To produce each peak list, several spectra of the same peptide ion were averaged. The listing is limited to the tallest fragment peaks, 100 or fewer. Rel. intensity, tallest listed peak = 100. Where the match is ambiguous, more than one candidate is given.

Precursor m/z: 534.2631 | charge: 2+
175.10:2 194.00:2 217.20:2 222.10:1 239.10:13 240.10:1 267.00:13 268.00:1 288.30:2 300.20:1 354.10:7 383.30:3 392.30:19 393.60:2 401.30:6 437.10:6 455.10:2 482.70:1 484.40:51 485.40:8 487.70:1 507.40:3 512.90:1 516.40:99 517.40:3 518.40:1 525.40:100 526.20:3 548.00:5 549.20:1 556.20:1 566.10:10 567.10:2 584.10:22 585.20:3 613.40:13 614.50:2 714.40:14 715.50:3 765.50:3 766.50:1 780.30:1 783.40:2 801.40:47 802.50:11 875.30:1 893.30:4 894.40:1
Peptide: CYSTEPVLR
Est. probability: 0.99
Not ruled out: n/a
PTMs: none
Matched intensity: 71%
Taxon: Gallus gallus
Assignments:
- a2, 239.10
- b2, 267.00
- b3, 354.10
- y7-H2O(2+), 392.30
- y7(2+), 401.30
- b4-H2O, 437.10
- y4, 484.40
- y4 iso1, 485.40
- p-H2O(2+), 525.40
- b5-H2O, 566.10
- b5-H2O iso1, 567.10
- b5, 584.10
- b5 iso1, 585.20
- y5, 613.40
- y5 iso1, 614.50
- y6, 714.40
- y6 iso1, 715.50
- y7, 801.40
- y7 iso1, 802.50
- b8, 893.30
- b8 iso1, 894.40

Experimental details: The sample material stems from Gallus gallus. Fragmented using CID. Fragment m/z values are accurate only to about 0.5.